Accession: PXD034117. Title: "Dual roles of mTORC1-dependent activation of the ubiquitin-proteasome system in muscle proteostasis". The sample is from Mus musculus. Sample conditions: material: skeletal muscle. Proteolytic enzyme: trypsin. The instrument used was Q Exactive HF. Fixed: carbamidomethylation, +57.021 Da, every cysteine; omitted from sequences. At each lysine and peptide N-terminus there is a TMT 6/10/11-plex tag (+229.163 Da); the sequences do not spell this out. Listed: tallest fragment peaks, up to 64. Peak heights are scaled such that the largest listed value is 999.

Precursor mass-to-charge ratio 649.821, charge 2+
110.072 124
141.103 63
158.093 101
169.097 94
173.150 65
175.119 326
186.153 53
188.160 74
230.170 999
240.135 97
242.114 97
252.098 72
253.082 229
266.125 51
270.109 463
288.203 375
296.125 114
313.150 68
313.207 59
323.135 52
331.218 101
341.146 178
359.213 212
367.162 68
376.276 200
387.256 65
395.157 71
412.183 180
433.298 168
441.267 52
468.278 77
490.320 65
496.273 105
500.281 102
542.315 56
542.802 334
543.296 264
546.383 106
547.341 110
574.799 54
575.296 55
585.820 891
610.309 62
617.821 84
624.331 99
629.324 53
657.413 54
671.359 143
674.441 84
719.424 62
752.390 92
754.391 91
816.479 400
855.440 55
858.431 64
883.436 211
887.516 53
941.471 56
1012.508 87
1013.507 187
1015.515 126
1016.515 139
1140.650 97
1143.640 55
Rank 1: M(+15.99)QTEM(+15.99)ELR
Assignment confidence: very likely, 90%
Other possibilities: none
Modified residues: oxidation on M1 and oxidation on M5
Elemental formula: C49[13C]4H92N13[15N]O19S2
Monoisotopic mass: 1297.6209 Da
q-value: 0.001
Source protein: Histone-lysine N-methyltransferase Smyd1 (Smyd1, P97443)
Position in protein: 442-449
Species: Mus musculus
Observed mass: 1297.627 Da
Marked peaks:
158.09 y1-17
175.12 y1
230.17 tag ion
288.20 y2
441.27 b2-64
500.28 y4-64
542.32 b3-64
617.82 p-64(2+)
629.32 y5-64
671.36 b4-64
858.43 y7-64
Probably mixed in: EHQQLGK/2 at m/z 649.39, with y1 376.28, y2 433.30, b2 496.27, y3 546.38, b3 624.33, y4 674.44, b4 752.39